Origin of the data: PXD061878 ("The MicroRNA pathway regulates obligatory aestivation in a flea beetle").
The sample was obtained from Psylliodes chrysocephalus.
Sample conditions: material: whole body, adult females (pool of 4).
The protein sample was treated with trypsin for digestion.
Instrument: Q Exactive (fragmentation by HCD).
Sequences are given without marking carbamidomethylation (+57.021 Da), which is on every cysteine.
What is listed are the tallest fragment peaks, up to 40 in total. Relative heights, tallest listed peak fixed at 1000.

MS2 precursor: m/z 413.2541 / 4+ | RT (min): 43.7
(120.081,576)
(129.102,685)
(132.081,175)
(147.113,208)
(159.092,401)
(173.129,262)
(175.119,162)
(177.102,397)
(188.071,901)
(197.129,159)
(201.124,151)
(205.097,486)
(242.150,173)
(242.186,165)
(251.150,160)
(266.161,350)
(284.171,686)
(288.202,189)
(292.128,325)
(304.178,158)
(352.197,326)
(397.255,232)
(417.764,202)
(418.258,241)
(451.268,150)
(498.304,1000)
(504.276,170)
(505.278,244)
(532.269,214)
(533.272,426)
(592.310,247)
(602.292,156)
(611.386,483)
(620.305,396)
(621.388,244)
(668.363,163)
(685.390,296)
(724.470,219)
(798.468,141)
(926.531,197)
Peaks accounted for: 129.102 is y1-H2O; 147.113 is y1; 242.186 is b2; 266.161 is y2-H2O; 284.171 is y2; 352.197 is int TLH; 397.255 is y3; 417.764 is y7-H2O^2; 418.258 is y7-NH3^2; 498.304 is y4; 611.386 is y5; 668.363 is b6-NH3; 685.390 is b6; 724.470 is y6; 798.468 is b7; 926.531 is b8
Proposed peptide: IKLDQSLQIITLHK, very high, 99%
Theoretical neutral mass: 1648.9876 Da
Precursor error: -0.2 ppm
Share of listed intensity explained: 45%
Bonds covered: 9 of 13
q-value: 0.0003
Protein: Papilin (PSYICH_LOCUS11658, A0A9P0D704)
Protein positions: 2487-2500
Order not shown by the fragments: I1-K2, L3-S6